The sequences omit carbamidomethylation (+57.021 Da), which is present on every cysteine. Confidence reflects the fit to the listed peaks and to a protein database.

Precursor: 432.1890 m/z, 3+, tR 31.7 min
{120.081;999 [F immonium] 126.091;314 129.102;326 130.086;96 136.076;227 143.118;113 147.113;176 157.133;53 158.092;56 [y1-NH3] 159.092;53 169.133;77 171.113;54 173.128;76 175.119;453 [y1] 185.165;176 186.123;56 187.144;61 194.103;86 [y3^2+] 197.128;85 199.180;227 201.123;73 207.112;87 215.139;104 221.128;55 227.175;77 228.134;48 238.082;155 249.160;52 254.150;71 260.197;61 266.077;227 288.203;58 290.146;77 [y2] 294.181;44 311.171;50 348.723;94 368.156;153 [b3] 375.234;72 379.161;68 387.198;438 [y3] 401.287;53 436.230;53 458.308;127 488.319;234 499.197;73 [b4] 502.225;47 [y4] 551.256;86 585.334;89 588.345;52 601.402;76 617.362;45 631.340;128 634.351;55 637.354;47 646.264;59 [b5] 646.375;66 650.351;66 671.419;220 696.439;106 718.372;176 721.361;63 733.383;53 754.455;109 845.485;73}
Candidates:
1. TEHMFFDPDR: confident, 99%
Modified residues: none; Calculated monoisotopic mass: 1293.5448 Da; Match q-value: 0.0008; Neutral mass: 1293.545 Da; Residues the ladder does not order: T1-H3

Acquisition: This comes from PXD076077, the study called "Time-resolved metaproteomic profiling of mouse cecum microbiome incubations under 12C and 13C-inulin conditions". Digest: trypsin. The instrument was Orbitrap Fusion, and the fragmentation method was HCD.